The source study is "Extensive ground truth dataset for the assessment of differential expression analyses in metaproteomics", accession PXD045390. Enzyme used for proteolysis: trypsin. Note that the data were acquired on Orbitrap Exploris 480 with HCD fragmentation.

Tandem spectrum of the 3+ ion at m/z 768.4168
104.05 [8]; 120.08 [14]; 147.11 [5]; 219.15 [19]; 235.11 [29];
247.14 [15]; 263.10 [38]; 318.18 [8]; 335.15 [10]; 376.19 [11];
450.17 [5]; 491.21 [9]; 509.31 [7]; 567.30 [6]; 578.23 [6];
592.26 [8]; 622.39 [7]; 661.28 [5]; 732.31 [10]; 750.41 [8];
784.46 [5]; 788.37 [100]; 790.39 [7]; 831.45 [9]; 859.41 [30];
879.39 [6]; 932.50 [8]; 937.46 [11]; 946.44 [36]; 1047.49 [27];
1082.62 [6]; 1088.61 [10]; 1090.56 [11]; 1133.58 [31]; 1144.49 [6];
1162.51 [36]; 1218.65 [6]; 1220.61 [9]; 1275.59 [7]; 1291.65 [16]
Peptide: TNDKIIVLGGAMGTTTLNADAVK
How sure: good
Modifications: none
Source protein: Large ribosomal subunit protein uL10 (rplJ, Q1MIF1)
Location: 99-121
What each peak is: 104.05 imm. M; 147.11 y1; 784.46 b7; 831.45 y8; 932.50 y9; 1082.62 b11; 1090.56 y11
Another precursor seems to contribute: DFLDTSAPLQDC(cam)R, 2+, precursor 769.35. Ions: 263.10 b2; 335.15 y2; 376.19 b3; 450.17 y3; 491.21 b4; 578.23 y4; 592.26 b5; 788.37 y6; 859.41 y7; 946.44 y8; 1047.49 y9; 1162.51 y10; 1275.59 y11